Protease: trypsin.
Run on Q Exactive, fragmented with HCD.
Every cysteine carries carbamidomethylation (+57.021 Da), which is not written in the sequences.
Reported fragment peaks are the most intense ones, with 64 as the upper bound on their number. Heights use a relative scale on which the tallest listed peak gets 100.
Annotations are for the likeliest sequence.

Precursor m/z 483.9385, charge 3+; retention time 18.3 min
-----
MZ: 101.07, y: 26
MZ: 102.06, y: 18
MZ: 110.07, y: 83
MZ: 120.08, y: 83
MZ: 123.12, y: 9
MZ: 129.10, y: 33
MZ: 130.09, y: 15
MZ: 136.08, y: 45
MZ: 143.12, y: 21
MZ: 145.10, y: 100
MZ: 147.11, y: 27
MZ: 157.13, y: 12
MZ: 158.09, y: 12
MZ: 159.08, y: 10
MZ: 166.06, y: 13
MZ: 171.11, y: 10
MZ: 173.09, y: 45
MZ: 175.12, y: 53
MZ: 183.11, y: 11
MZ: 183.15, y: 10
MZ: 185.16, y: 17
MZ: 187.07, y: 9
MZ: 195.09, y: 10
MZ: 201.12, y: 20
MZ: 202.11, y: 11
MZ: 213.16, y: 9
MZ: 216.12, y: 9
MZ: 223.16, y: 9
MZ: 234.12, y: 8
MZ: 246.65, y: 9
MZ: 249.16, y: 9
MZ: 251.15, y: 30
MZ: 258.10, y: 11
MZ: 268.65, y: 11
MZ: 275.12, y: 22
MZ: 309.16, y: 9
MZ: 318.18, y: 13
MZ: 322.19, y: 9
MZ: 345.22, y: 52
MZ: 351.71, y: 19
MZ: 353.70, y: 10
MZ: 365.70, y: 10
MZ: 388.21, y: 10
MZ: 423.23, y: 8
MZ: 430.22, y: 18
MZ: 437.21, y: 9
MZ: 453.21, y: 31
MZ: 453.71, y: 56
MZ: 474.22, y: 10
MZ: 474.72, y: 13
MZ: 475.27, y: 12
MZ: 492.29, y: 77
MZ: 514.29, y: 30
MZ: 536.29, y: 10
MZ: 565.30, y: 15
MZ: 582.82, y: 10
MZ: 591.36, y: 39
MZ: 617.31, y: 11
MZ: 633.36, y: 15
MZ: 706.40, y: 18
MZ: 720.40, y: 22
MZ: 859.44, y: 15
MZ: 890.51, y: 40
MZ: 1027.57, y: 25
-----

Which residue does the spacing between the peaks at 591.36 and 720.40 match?
Delta = 129.04; match: glutamate (E) (residue mass 129.04).

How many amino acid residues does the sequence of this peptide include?
13 residues in total.

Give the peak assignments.
y1 +R: 175.12
y3 +GI: 345.22
y4 +F: 492.29
y4^2+: 246.65
y5 +V: 591.36
y6 +E: 720.40
y8 +GL: 890.51
y9 +H: 1027.57
y9^2+: 514.29
y10^2+ +H: 582.82
b2 +TA: 173.09
b6: 617.31
b6^2+: 309.16
b7^2+ +L: 365.70
b8 +E: 859.44
b8^2+: 430.22
y1-NH3: 158.09
y4-NH3: 475.27
a2: 145.10
internal-GL-CO: 143.12
internal-GL: 171.11
internal-HG: 195.09
internal-IH-CO: 223.16
internal-IH: 251.15
internal-HH: 275.12
internal-AIH: 322.19
internal-IHH: 388.21
internal-HGLE: 437.21
immonium E: 102.06
immonium H: 110.07
immonium F: 120.08

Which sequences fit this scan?
TAIHHGLEVFGIR
Confidence: 0.99

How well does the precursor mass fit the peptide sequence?
The calculated m/z is 483.9369, so the error is +3.3 ppm.